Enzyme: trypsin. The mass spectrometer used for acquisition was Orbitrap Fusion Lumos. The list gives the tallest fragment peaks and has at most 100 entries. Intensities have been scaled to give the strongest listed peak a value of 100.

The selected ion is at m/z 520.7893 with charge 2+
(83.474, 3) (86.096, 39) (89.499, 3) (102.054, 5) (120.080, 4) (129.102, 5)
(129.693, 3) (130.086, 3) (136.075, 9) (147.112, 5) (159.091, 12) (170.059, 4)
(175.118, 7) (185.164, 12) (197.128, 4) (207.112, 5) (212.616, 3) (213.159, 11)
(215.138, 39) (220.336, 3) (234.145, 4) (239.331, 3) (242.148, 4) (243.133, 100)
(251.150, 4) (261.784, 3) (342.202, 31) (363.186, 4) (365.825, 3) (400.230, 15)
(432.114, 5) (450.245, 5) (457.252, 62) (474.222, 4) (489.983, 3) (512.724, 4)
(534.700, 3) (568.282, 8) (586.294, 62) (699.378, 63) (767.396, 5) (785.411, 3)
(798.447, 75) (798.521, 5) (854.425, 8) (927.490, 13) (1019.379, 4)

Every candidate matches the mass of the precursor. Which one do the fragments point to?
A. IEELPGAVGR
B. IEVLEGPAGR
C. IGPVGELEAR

Option: B; peptide: IEVLEGPAGR. b and y ions matched to peaks: 4 for A, 9 for B and 2 for C.

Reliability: confident
Fragment assignments: imm. L/I at 86.096 | imm. E at 102.054 | y1 at 175.118 | int. VL-CO at 185.164 | int. VL at 213.159 | a2 at 215.138 | b2 at 243.133 | b3 at 342.202 | y4 at 400.230 | y5 at 457.252 | y6-H2O at 568.282 | y6 at 586.294 | y7 at 699.378 | y8 at 798.447 | y9 at 927.490